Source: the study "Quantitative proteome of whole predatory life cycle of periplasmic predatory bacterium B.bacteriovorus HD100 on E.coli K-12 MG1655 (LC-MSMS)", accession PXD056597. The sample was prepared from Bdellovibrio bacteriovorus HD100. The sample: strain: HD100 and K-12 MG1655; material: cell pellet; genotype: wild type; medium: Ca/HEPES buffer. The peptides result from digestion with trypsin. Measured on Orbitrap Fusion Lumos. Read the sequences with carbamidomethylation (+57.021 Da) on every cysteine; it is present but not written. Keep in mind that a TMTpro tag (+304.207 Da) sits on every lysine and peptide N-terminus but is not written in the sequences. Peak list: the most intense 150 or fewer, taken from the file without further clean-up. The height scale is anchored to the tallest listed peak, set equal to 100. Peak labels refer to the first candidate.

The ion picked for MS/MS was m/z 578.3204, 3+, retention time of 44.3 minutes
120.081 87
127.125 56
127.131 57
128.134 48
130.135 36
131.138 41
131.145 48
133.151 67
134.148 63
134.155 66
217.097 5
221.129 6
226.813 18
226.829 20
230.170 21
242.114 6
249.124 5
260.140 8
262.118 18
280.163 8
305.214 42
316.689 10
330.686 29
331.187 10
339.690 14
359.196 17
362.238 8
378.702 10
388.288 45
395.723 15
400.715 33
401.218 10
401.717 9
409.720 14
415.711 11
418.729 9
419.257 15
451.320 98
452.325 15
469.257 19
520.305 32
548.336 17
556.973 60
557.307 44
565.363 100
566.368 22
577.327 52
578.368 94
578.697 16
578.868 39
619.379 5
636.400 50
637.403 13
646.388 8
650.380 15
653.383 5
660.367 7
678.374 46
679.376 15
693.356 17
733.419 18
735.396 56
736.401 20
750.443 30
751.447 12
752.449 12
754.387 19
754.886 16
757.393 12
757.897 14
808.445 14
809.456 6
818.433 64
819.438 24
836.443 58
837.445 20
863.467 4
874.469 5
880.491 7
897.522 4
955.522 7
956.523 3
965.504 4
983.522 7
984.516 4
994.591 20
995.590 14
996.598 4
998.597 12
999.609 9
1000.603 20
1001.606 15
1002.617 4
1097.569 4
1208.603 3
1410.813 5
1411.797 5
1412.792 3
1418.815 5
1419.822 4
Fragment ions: 451.320 y1; 565.363 y2; 636.400 y3; 750.443 y4; 362.238 b1; 419.257 b2; 520.305 b3; 678.374 b5; 735.396 b6; 836.443 b7; 548.336 y2-NH3; 619.379 y3-NH3; 733.419 y4-NH3; 880.491 y5-NH3; 660.367 b5-H2O; 818.433 b7-H2O; 965.504 b8-H2O; 650.380 a5; 808.445 a7; 221.129 int TF-CO; 249.124 int TF; 262.118 int FN; 120.081 Imm-F; 305.214 tag ion; 127.125 reporter; 127.131 reporter; 128.134 reporter; 130.135 reporter; 131.138 reporter; 131.145 reporter; 133.151 reporter; 134.148 reporter; 134.155 reporter; 452.325 y1 iso1; 566.368 y2 iso1; 637.403 y3 iso1; 679.376 b5 iso1; 736.401 b6 iso1; 751.447 y4 iso1; 752.449 y4 iso2; 819.438 b7-H2O iso1; 837.445 b7 iso1
Peptide: GGTGTGTFNANK (confidence 0.99)
PTMs: only the fixed ones | Elemental formula: C62[13C]14H123N17[15N]4O24 | Calculated mass: 1731.9401 Da | Mass error: -0.4 ppm | Matched intensity: 61% | Cleavages seen: 10 of 11 | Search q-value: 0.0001 | Source protein: Cell wall surface anchor family protein (Bd3182, Q6MIH5) | Taxon: Bdellovibrio bacteriovorus | Measured neutral mass: 1731.939 Da | Order taken from the database: G4-T5